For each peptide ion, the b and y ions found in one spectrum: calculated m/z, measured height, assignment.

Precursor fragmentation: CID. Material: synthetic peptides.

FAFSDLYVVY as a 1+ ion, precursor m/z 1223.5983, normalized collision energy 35
(366.181;1) <b3>
(453.213;1) <b4>
(543.281;1) <y4>
(568.240;3) <b5>
(656.365;1) <y5>
(681.324;5) <b6>
(771.392;1) <y6>
(844.388;17) <b7>
(858.424;1) <y7>
(943.456;67) <b8>
(1005.493;1) <y8>
(1042.524;100) <b9>
(1076.530;1) <y9>

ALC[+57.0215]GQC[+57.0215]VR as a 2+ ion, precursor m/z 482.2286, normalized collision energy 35
(175.119;4) <y1>
(185.128;5) <b2>
(274.187;2) <y2>
(281.642;1) <y4²⁺>
(310.153;1) <y5²⁺>
(345.159;15) <b3>
(390.168;100) <y6²⁺>
(402.181;2) <b4>
(434.218;8) <y3>
(446.710;5) <y7²⁺>
(530.239;3) <b5>
(562.277;4) <y4>
(619.298;35) <y5>
(690.270;1) <b6>
(779.329;35) <y6>
(789.338;5) <b7>
(892.413;1) <y7>

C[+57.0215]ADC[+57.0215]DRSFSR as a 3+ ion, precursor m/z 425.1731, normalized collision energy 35
(175.119;3) <y1>
(205.113;2) <y3²⁺>
(232.075;8) <b2>
(248.629;1) <y4²⁺>
(262.151;4) <y2>
(326.680;14) <y5²⁺>
(347.102;6) <b3>
(384.193;13) <y6²⁺>
(389.634;9) <b6²⁺>
(409.219;7) <y3>
(433.150;1) <b7²⁺>
(464.209;40) <y7²⁺>
(496.251;6) <y4>
(506.684;1) <b8²⁺>
(507.133;2) <b4>
(521.722;100) <y8²⁺>
(550.200;4) <b9²⁺>
(557.241;34) <y9²⁺>
(622.160;2) <b5>
(652.353;1) <y5>
(778.261;1) <b6>
(927.410;1) <y7>